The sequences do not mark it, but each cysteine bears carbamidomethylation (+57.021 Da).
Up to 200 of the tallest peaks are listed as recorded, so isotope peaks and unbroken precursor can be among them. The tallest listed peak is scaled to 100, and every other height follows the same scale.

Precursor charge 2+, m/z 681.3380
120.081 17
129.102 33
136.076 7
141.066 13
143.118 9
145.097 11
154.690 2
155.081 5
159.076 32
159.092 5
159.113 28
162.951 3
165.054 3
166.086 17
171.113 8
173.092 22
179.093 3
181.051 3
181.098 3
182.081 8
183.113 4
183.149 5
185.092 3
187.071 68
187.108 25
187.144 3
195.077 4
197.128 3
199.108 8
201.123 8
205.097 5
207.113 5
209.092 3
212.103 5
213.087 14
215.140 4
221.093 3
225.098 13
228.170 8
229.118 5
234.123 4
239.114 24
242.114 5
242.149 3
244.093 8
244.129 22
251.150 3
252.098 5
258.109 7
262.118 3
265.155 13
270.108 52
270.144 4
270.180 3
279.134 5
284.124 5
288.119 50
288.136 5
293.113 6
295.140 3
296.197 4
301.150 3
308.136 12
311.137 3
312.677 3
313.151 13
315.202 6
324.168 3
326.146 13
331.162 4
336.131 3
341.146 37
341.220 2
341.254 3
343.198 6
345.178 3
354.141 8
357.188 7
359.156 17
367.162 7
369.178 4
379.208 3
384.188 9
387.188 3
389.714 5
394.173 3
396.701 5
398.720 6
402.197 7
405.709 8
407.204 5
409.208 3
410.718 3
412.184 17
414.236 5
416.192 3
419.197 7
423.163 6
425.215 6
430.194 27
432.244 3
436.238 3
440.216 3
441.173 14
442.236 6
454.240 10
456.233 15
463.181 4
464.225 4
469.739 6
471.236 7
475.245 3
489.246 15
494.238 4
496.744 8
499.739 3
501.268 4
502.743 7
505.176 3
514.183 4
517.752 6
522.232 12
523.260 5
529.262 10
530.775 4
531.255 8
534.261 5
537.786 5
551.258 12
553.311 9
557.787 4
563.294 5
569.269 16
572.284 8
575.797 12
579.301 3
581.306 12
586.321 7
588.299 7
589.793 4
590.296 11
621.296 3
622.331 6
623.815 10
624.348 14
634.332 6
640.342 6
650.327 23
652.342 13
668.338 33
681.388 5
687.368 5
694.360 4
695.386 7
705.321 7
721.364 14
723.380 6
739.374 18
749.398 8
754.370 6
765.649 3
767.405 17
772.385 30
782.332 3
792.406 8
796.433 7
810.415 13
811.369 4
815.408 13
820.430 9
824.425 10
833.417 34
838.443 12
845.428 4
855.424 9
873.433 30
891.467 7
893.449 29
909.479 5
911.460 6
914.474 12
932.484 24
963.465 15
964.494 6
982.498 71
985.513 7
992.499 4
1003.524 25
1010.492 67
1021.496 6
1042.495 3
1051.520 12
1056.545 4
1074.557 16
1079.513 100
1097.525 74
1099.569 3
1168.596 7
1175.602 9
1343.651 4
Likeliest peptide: GETAAVKDTHSVF
Assignment confidence: firm, 99%
Calculated monoisotopic mass: 1360.6623 Da | Error: -0.6 ppm | Explained intensity: 57% | Bond coverage: 11 of 12 | Protein: Dolichyl-diphosphooligosaccharide--protein glycosyltransferase 48 kDa subunit (ostb-1, P45971) | Location: 27-39 | Taxon: Caenorhabditis elegans | Precursor neutral mass: 1360.661 Da | Stretches of unproven order: G1-E2
Identified fragments: {"120.081": "imm(F)", "143.118": "int. AV-CO", "145.097": "int. TA-CO", "155.081": "int. TA-H2O", "159.076": "a2", "159.113": "int. SV-CO", "166.086": "y1", "171.113": "int. AV", "173.092": "int. TA", "187.071": "b2", "187.108": "int. SV", "225.098": "int. HS", "228.170": "int. VK", "239.114": "int. TH", "242.149": "int. AAV", "244.129": "int. KD", "265.155": "y2", "270.108": "b3-H2O", "288.119": "b3", "308.136": "int. THS-H2O", "324.168": "int. HSV", "326.146": "int. THS", "331.162": "a4", "336.131": "int. DTH-H2O", "341.146": "b4-H2O", "343.198": "int. VKD", "345.178": "int. KDT", "354.141": "int. DTH", "359.156": "b4", "402.197": "a5", "412.184": "b5-H2O", "414.236": "int. AVKD", "425.215": "int. THSV", "430.194": "b5", "441.173": "int. DTHS", "471.236": "y4-H2O", "489.246": "y4", "496.744": "b10-H2O^2+", "501.268": "a6", "529.262": "b6", "537.786": "y10^2+", "572.284": "y5-H2O", "579.301": "y11-H2O^2+", "589.793": "b12-H2O^2+", "590.296": "y5", "705.321": "y6", "754.370": "b8-H2O", "772.385": "b8", "815.408": "y7-H2O", "833.417": "y7", "855.424": "b9-H2O", "873.433": "b9", "914.474": "y8-H2O", "932.484": "y8", "982.498": "a10", "985.513": "y9-H2O", "1003.524": "y9", "1010.492": "b10", "1056.545": "y10-H2O", "1074.557": "y10", "1079.513": "b11-H2O", "1097.525": "b11", "1175.602": "y11"}

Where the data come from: The sample under study is from Caenorhabditis elegans. Experimental condition: strain: syp-4::ha(ie29); gfp::cosa-1(meIs8); genotype: HA-tagged SYP-4, GFP-tagged COSA-1; material: meiotic nuclei from germline; time: young adult (48 hours after L1); medium: peptone-enriched nematode growth medium with E. coli OP50; treatment: bait: anti-HA antibody (SYP-4::HA); extract: anti-HA immunoprecipitation, in-gel digestion. Enzyme used for proteolysis: chymotrypsin.